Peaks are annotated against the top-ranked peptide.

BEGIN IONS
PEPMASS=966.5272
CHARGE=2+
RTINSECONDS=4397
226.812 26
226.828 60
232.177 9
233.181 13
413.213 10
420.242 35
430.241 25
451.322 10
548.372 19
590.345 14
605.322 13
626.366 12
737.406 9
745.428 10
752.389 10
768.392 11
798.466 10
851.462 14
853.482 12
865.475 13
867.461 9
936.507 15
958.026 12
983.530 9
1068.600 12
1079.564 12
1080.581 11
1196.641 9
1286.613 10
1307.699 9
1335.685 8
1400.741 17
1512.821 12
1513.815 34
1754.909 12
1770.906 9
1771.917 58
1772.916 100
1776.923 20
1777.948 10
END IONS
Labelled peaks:
430.24,y4
626.37,y6
853.48,y8
1512.82,y14
420.24,b1
590.35,b3
737.41,b4
851.46,b5
1079.56,b7
413.21,y4-NH3
958.03,precursor-NH3++
Suggested sequence: [TMTpro]-DLGFNVEVQPVPGTR 0.99
Modified residues: a TMTpro tag on the N-terminus
Molecular formula: C80[13C]7H139N21[15N]2O26
Calculated monoisotopic mass: 1931.0437 Da
Error: -2.0 ppm
Intensity explained: 23%
Cleavages seen: 7 of 14
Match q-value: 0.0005
Neutral mass: 1931.040 Da

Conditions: Cleavage enzyme: trypsin. Data acquired on Orbitrap Fusion Lumos.